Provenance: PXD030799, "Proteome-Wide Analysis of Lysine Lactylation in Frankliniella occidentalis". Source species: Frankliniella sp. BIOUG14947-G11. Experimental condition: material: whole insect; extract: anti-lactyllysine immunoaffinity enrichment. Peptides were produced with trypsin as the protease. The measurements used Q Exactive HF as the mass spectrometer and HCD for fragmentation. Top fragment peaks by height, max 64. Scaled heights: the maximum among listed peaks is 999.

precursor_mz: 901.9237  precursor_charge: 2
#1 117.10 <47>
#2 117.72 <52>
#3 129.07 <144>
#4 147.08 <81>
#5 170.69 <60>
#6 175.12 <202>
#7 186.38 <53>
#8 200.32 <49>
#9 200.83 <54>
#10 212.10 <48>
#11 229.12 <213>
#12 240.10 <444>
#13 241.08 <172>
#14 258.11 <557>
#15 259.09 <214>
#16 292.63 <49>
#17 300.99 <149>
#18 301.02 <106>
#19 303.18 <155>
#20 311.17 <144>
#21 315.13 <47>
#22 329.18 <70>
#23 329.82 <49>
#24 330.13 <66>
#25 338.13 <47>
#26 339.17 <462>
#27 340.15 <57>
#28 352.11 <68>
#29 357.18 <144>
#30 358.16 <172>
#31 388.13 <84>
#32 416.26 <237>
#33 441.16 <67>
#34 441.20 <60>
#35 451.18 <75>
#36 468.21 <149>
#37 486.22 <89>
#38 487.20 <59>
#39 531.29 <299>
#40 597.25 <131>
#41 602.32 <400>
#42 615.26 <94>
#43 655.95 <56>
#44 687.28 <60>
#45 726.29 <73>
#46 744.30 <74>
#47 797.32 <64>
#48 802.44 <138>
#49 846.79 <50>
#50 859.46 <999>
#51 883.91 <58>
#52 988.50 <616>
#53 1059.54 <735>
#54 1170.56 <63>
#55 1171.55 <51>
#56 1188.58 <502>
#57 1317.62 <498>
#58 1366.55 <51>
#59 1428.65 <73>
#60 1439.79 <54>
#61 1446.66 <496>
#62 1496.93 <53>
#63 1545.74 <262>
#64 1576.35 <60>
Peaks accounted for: y1 +R = 175.12, y2 +Q = 303.18, y3 +L = 416.26, y4 +D = 531.29, y5 +A = 602.32, y6 +K[Lactyl] = 802.44, y7 +G = 859.46, y8 +E = 988.50, y9 +A = 1059.54, y10 +E = 1188.58, y11 +E = 1317.62, y12 +E = 1446.66, y13 +V = 1545.74, b2 +EQ = 258.11, b3 +V = 357.18, b4 +E = 486.22, b5 +E = 615.26, b6 +E = 744.30, y10-18 = 1170.56, y12-18 = 1428.65, b2-18 = 240.10, b2-17 = 241.08, b3-18 = 339.17, b3-17 = 340.15, b4-18 = 468.21, b5-18 = 597.25, b6-18 = 726.29, a3 = 329.18, internal VE = 229.12, internal EE = 259.09, internal EEA = 330.13, internal VEE = 358.16, internal EEE = 388.13, internal VEEE = 487.20
Leading candidate: EQVEEEAEGK[Lactyl]ADLQR, high, 90%
PTMs: lactylation on K10
Calculated mass: 1801.8330 Da
Error: -0.1 ppm
Matched intensity: 82%
Bonds covered: 13 of 14
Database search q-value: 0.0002
Neutral mass: 1801.833 Da